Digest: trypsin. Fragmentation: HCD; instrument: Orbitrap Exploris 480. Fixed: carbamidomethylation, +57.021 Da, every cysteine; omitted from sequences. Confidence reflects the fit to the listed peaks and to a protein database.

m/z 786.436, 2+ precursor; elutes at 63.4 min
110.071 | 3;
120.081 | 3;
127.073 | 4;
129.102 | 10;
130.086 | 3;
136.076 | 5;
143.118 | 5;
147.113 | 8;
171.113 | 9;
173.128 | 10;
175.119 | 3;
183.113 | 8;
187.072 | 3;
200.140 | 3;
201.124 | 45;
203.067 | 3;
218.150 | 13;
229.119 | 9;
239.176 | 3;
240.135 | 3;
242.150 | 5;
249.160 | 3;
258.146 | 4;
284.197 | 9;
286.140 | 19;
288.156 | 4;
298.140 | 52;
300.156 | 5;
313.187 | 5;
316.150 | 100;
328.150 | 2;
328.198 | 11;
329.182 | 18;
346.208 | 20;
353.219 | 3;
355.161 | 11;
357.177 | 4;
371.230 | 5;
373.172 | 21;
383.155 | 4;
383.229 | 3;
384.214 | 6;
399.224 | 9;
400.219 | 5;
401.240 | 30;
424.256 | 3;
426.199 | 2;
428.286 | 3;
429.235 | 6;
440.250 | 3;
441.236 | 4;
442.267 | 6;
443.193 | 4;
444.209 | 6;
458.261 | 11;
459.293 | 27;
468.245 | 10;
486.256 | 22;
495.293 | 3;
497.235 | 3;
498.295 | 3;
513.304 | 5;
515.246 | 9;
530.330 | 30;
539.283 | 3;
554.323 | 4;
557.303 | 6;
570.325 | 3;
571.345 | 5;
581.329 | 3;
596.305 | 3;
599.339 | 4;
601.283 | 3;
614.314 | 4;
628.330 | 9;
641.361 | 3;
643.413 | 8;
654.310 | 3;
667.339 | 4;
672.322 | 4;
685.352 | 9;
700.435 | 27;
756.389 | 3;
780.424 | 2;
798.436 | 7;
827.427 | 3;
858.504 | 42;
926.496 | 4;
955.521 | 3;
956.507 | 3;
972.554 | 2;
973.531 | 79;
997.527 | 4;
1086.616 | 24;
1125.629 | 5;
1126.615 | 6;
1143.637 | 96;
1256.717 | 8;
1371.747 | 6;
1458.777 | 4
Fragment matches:
147.113: y1 +K
218.150: y2 +A
346.208: y3 +Q
459.293: y4 +L
530.330: y5 +A
643.413: y6 +L
700.435: y7 +G
858.504: y9 +AS
973.531: y10 +D
1086.616: y11 +L
1143.637: y12 +G
1256.717: y13 +I
1371.747: y14 +D
1458.777: y15 +S
201.124: b2 +LS
316.150: b3 +D
429.235: b4 +I
486.256: b5 +G
599.339: b6 +L
129.102: y1-H2O
130.086: y1-NH3
200.140: y2-H2O
328.198: y3-H2O
329.182: y3-NH3
442.267: y4-NH3
513.304: y5-NH3
955.521: y10-H2O
956.507: y10-NH3
1125.629: y12-H2O
1126.615: y12-NH3
183.113: b2-H2O
298.140: b3-H2O
468.245: b5-H2O
581.329: b6-H2O
173.128: a2
288.156: a3
401.240: a4
458.261: a5
571.345: a6
143.118: int IG-CO
171.113: int IG
187.072: int DA
203.067: int SD
229.119: int DI
240.135: int SGL-H2O
242.150: int LQ
258.146: int SGL
284.197: int IGL
286.140: int DIG
300.156: int LDA
313.187: int ALQ
357.177: int GLDA
373.172: int SDIG
399.224: int DIGL
Proposed sequence: LSDIGLDASGLALQAK
Confidence: 99%
Runners-up: none found
PTMs: none
Molecular formula: C68H118N18O24
Monoisotopic mass: 1570.8566 Da
Bonds covered: 14 of 15
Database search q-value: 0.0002
Neutral mass: 1570.857 Da